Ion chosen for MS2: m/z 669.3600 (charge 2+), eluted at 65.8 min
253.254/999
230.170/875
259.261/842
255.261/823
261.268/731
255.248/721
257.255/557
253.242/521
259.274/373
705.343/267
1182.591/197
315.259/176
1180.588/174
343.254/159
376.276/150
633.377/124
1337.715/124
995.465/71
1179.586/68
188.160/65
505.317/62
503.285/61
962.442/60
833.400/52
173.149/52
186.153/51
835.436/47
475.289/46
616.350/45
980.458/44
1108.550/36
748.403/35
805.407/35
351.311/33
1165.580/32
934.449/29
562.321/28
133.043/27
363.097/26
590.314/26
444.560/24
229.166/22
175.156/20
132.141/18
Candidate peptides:
- [TMT6plex]-LC[Carbamidomethyl]SDQEK[TMT6plex] | 99%
Modified residues: a TMT 6/10/11-plex tag on the N-terminus, carbamidomethylation on C2 and a TMT 6/10/11-plex tag on K7
Chemical formula: C50[13C]8H98N12[15N]2O19S
Mass error: -0.6 ppm
Matched intensity: 28%
Source protein: Golgi apparatus protein 1 (MGAL_10B091160, A0A8B6HJY5)
Protein positions: 650-656
Organism: Mytilus galloprovincialis
Annotation: 133.043 is imm(C(cam)); 230.170 is whole tag; 315.259 is a1; 343.254 is b1; 376.276 is y1; 475.289 is a2; 503.285 is b2; 505.317 is y2; 562.321 is a3; 590.314 is b3; 616.350 is y3-NH3; 633.377 is y3; 705.343 is b4; 748.403 is y4; 805.407 is a5; 833.400 is b5; 835.436 is y5; 934.449 is a6; 962.442 is b6; 995.465 is y6; 1337.715 is p

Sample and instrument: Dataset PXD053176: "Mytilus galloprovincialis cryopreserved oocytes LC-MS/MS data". Biological source: Mytilus galloprovincialis. Sample conditions: material: oocytes; multiplexed conditions: seawater control, DMSO 1.5 M, ethylene glycol 1.5 M, each cryoprotectant with flash freezing or monitored slow freezing; fraction: 3. Protease for the digest: trypsin. The spectra were recorded on LTQ Orbitrap Elite.